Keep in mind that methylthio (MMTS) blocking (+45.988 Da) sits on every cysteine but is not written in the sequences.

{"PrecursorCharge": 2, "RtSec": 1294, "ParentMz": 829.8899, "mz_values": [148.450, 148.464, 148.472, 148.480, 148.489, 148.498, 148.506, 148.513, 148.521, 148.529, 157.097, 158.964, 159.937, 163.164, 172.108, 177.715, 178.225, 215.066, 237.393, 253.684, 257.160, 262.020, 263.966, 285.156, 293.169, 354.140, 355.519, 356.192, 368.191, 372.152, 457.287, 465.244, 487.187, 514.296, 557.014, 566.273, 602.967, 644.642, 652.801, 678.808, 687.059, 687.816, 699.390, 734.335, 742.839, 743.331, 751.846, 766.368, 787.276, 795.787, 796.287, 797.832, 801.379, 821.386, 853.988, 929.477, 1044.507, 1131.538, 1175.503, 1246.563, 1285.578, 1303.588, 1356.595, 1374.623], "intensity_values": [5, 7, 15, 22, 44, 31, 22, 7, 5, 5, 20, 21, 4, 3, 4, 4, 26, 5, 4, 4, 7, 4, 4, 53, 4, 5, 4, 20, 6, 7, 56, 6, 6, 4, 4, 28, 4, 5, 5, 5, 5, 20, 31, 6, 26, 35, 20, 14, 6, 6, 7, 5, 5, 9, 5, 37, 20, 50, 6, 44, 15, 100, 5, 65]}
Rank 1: GVQAGN[+0.9840]SDTEGGQPGRK
Probability: 99%
Calculated monoisotopic mass: 1657.7656 Da; Error: -0.2 ppm; Matched intensity: 65%; Bond coverage: 10 of 16; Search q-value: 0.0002; Organism: Mus musculus
Interpreted peaks:
157.097  b2
257.160  a3
285.156  b3
356.192  b4
372.152  int QAGN[+0.9840]
457.287  y4
465.244  y9(2+)
566.273  y11(2+)
678.808  y14-H2O(2+)
687.816  y14(2+)
699.390  y7
742.839  y15-H2O(2+)
743.331  y15-NH3(2+)
751.846  y15(2+)
801.379  y16(2+)
929.477  y9
1044.507  y10
1131.538  y11
1246.563  y12
1285.578  y13-H2O
1303.588  y13
1374.623  y14

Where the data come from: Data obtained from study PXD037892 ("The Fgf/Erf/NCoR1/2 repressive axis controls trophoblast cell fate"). Source species: Mus musculus. The sample: strain: TSGFP trophoblast stem cell line; material: trophoblast stem cells; genotype: Tbl1x-3xFlag overexpression; treatment: PD0325901; dose: 3 µM; extract: anti-FLAG co-immunoprecipitation of nuclear extract, on-bead digest; method: Orbitrap Fusion Lumos. Protein digestion was performed with trypsin. The technique used to fragment the peptides was HCD.